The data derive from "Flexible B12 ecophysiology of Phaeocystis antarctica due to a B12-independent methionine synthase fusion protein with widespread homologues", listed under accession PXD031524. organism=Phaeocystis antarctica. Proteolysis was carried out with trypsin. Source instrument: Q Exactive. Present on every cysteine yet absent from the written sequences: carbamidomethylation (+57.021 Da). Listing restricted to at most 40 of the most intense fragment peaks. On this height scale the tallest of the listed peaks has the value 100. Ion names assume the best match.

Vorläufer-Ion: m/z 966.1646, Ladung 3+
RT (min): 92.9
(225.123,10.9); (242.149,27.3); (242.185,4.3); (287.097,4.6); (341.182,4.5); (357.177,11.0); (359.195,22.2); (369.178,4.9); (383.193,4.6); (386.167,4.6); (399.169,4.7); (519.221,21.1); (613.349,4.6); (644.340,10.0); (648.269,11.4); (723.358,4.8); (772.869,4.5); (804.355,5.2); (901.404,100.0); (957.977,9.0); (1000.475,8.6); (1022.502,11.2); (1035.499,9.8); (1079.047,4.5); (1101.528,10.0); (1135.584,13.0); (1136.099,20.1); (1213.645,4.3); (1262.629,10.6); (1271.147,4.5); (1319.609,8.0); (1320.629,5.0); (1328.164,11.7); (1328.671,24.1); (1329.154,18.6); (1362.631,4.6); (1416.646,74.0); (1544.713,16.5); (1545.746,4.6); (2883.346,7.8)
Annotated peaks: y3 +PDK at 359.195; y4 +C at 519.221; y5 +E at 648.269; y7 +GV at 804.355; y8 +P at 901.404; y9 +V at 1000.475; y10 +T at 1101.528; y12 +SM at 1319.609; y13 +P at 1416.646; y14++ +K at 772.869; y18++ at 957.977; y19++ +E at 1022.502; y20++ +L at 1079.047; y21++ +L at 1135.584; y23++ +GV at 1213.645; y25++ +DN at 1328.164; b2 +LQ at 242.149; b3 +D at 357.177; y3-H2O at 341.182; b2-NH3 at 225.123; b7-NH3 at 723.358; internal LK at 242.185; internal DNG at 287.097; internal PGVE at 383.193; internal DNGV at 386.167; y25++ isotope at 1328.671
Plausible peptides:
1. LQDNGVLLEGSLLKPSMTVPGVECPDK [99%]
Chemical formula: C125H210N32O42S2
Theoretical neutral mass: 2895.4722 Da
Mass error: -0.1 ppm
Intensity explained: 77%
Bonds covered: 17 of 26
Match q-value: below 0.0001
Protein match: Fructose-bisphosphate aldolase (PANT1444_LOCUS15377, A0A7S0EZV7)
Protein positions: 221-247
Taxon: Phaeocystis antarctica